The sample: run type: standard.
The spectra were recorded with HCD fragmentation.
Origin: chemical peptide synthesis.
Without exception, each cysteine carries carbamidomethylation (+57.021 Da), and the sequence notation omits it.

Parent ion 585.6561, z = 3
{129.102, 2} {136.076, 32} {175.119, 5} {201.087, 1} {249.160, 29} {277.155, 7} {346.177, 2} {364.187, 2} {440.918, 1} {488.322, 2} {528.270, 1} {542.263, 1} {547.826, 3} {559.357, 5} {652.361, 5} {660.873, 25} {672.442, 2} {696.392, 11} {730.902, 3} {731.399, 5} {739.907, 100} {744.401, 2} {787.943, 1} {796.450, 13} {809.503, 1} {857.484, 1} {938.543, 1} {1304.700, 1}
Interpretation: YLSAPEREHLASLIR, near certain
Modifications: none
Elemental formula: C78H127N23O23
Precursor neutral mass: 1753.946 Da
Annotation: 136.076 imm. Y | 175.119 y1 | 249.160 a2 | 277.155 b2 | 346.177 b3-18 | 364.187 b3 | 488.322 y4 | 542.263 b9^2 | 547.826 y9^2 | 559.357 y5 | 652.361 y11-17^2 | 660.873 y11^2 | 672.442 y6 | 696.392 y12^2 | 730.902 y13-18^2 | 731.399 y13-17^2 | 739.907 y13^2 | 787.943 y14-17^2 | 796.450 y14^2 | 809.503 y7 | 938.543 y8